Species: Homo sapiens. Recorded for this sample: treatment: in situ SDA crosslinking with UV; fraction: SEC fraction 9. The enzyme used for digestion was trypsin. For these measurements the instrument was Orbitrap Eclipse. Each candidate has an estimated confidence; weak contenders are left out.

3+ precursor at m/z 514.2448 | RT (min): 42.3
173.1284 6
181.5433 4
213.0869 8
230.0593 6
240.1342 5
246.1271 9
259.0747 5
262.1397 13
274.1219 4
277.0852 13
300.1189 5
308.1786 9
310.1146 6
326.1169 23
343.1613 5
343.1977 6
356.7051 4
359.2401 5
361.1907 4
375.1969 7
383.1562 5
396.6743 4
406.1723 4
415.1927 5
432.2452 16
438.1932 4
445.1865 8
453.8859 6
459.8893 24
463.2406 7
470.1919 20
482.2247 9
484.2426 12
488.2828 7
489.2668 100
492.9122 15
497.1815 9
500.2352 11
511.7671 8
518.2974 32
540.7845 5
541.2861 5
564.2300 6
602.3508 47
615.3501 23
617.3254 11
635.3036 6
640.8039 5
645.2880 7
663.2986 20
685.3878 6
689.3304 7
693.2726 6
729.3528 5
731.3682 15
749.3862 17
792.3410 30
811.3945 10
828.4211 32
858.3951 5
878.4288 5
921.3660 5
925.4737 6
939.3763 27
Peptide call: VPDSTYEM[+15.9949]IGGLDK
Match confidence: 98%
Could also be: -
Elemental formula: C66H105N15O25S
Cleavages seen: 7 of 13
From protein: 26S proteasome regulatory subunit 8 (PSMC5, P62195)
Protein's organism: Homo sapiens
Annotation: 213.09 is PD internal, 259.07 is EM[+15.9949]-H2O internal, 262.14 is y2, 277.09 is EM[+15.9949] internal, 300.12 is PDS internal, 343.16 is GGLD internal, 343.20 is y7-CH4SO++, 375.20 is y7++, 432.25 is y4, 482.22 is b5-H2O, 489.27 is y5, 492.91 is parent-CH4SO+++, 500.24 is b5, 564.23 is PDSTY internal, 602.35 is y6, 635.30 is a6, 645.29 is b6-H2O, 663.30 is b6, 685.39 is y7-CH4SO, 693.27 is PDSTYE internal, 749.39 is y7, 792.34 is b7, 878.43 is y8, 921.37 is b8-H2O, 939.38 is b8